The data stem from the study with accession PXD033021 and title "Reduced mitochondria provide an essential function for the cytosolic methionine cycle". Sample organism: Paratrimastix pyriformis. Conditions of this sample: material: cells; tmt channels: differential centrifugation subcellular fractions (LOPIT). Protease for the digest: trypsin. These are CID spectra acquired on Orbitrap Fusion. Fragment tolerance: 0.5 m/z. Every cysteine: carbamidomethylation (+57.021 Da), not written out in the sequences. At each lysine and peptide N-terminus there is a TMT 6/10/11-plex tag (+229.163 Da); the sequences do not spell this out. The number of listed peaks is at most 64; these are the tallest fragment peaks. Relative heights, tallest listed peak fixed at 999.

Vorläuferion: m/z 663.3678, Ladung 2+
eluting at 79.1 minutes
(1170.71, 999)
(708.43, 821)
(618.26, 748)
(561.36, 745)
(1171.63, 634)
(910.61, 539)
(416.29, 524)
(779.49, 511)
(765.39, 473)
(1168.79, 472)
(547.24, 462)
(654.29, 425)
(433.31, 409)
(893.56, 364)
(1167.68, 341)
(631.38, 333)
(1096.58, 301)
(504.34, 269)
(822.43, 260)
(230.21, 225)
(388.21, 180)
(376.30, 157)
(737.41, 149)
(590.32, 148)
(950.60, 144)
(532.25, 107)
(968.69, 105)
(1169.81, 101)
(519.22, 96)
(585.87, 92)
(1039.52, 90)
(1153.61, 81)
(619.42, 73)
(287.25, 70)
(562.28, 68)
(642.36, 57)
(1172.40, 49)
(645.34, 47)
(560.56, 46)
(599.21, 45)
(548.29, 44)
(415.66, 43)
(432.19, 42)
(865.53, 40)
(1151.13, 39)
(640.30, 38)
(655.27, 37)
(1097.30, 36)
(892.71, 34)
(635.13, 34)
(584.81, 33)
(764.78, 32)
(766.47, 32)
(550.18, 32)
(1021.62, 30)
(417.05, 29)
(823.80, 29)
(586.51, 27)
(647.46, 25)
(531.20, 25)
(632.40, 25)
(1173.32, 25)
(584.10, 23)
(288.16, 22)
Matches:
  GEMAFGAGK 0.99
Elemental formula: C53[13C]8H98N12[15N]2O16S | Monoisotopic mass: 1324.7215 Da | Precursor error: -0.3 ppm | Backbone bonds with an ion: 8 of 8 | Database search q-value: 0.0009 | From protein: Cobalamin synthesis protein P47K (PAPYR_6463, A0ABQ8UME8) | Species: Paratrimastix pyriformis | Neutral mass: 1324.721 Da
Marked peaks:
376.30 y1
433.31 y2
504.34 y3
561.36 y4
708.43 y5
779.49 y6
910.61 y7
1039.52 y8
287.25 b1
416.29 b2
547.24 b3
618.26 b4
765.39 b5
822.43 b6
893.56 b7
950.60 b8
1021.62 y8-H2O
388.21 a2
519.22 a3
590.32 a4
737.41 a5
865.53 a7
654.29 precursor-H2O^2+
548.29 b3 isotope
562.28 y4 isotope
619.42 b4 isotope
766.47 b5 isotope